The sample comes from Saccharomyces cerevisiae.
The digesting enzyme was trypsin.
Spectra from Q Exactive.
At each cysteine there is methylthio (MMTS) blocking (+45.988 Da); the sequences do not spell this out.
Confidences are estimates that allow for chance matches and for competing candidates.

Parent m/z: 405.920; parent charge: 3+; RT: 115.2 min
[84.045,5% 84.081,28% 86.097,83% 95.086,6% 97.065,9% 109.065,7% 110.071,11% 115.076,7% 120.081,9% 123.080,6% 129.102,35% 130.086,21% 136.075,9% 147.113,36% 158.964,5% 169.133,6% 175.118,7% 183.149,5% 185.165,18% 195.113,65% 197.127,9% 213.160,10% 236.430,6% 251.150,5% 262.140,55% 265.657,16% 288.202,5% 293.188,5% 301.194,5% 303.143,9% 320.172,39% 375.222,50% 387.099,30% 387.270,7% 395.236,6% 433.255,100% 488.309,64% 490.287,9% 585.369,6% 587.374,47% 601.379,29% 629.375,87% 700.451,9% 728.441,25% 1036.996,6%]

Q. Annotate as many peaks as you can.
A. 147.113 = y1 | 262.140 = y2 | 375.222 = y3 | 488.309 = y4 | 587.374 = y5 | 320.172 = b2 | 433.255 = b3 | 265.657 = b4++ | 629.375 = b5 | 728.441 = b6 | 129.102 = y1-H2O | 130.086 = y1-NH3 | 303.143 = b2-NH3 | 601.379 = a5 | 700.451 = a6 | 169.133 = internal PV-CO | 185.165 = internal VL-CO | 197.127 = internal PV | 213.160 = internal VL | 84.081 = immonium K-NH3 | 86.097 = immonium L/I | 136.075 = immonium Y

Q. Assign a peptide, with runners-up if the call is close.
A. YRIPVVLLDK 0.99

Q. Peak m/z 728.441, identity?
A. m/z 728.441 is b6: the first 6 residues (YRIPVV), charge 1+.